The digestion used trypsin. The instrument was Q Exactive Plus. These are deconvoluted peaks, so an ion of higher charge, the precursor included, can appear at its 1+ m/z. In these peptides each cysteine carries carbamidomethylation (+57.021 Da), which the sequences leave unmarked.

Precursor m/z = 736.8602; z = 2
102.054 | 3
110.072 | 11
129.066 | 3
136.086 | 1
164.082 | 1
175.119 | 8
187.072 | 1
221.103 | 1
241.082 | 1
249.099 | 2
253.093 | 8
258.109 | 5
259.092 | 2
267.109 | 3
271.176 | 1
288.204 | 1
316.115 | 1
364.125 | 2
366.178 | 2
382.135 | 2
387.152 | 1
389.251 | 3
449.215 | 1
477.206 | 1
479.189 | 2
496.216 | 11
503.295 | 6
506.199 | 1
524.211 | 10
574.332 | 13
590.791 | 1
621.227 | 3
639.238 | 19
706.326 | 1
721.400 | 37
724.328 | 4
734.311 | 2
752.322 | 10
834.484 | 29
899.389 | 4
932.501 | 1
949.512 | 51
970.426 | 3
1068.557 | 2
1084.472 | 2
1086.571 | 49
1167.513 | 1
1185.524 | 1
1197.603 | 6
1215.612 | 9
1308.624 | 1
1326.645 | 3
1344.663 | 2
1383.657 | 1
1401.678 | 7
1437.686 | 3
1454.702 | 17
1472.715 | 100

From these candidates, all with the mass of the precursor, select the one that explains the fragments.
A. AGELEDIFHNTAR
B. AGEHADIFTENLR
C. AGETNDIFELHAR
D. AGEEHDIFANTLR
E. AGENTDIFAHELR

Answer: D

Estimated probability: 0.99
Peak annotations: 102.054 = E immonium; 110.072 = H immonium; 129.066 = b2+; 175.119 = y1+; 187.072 = int. GE; 241.082 = int. EE-H2O; 249.099 = int. EH-H2O; 253.093 = int. HD; 258.109 = b3+; 259.092 = int. EE; 267.109 = int. EH; 271.176 = y2-NH3+; 288.204 = y2+; 316.115 = int. GEE; 364.125 = int. EHD-H2O; 366.178 = int. HDI; 382.135 = int. EHD; 387.152 = b4+; 389.251 = y3+; 496.216 = a5+; 503.295 = y4+; 506.199 = b5-H2O+; 524.211 = b5+; 574.332 = y5+; 621.227 = b6-H2O+; 639.238 = b6+; 721.400 = y6+; 724.328 = a7+; 734.311 = b7-H2O+; 752.322 = b7+; 834.484 = y7+; 899.389 = b8+; 949.512 = y8+; 970.426 = b9+; 1068.557 = y9-H2O+; 1084.472 = b10+; 1086.571 = y9+; 1167.513 = b11-H2O+; 1185.524 = b11+; 1197.603 = y10-H2O+; 1215.612 = y10+; 1326.645 = y11-H2O+; 1344.663 = y11+; 1383.657 = y12-H2O+; 1401.678 = y12+; 1472.715 = p+